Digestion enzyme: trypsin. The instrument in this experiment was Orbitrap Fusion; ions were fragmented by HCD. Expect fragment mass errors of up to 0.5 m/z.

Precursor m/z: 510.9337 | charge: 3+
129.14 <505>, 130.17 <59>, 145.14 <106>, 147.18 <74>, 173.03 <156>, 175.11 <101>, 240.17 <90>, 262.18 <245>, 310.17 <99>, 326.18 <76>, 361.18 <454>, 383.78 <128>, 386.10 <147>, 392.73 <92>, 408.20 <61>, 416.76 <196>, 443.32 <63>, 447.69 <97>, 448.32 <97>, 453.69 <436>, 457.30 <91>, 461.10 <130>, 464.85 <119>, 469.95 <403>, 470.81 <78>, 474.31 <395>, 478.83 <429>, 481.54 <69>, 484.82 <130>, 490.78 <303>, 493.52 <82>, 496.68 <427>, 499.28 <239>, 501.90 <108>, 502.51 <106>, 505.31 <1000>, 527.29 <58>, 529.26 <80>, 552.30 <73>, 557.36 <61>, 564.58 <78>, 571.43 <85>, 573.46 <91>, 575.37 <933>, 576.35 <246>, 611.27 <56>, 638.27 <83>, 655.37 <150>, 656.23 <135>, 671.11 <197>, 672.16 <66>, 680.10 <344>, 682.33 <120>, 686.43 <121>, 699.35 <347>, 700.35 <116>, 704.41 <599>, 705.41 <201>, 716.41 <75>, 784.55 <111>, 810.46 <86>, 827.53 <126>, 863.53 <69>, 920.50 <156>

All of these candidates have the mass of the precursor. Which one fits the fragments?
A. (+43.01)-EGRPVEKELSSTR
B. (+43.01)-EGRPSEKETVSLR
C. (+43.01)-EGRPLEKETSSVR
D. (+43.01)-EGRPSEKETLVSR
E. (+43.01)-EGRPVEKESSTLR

Candidate D. The number of matched b and y ions is 6 for A, 14 for B, 7 for C, 16 for D and 7 for E.

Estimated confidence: 85%
Assigned peaks: 145.14 is a1+; 173.03 is b1+; 175.11 is y1+; 262.18 is y2+; 361.18 is y3+; 386.10 is b3+; 416.76 is y7++; 453.69 is y12+++; 457.30 is y4-NH3+; 469.95 is b8-H2O++; 474.31 is y4+; 478.83 is b8++; 481.54 is y8++; 505.31 is p-H2O+++; 529.26 is b9++; 552.30 is b5-H2O+; 557.36 is y5-H2O+; 573.46 is y10++; 575.37 is y5+; 576.35 is y5+ iso1; 680.10 is y12++; 682.33 is b6-NH3+; 686.43 is y6-H2O+; 699.35 is b6+; 700.35 is b6+ iso1; 704.41 is y6+; 705.41 is y6+ iso1; 827.53 is b7+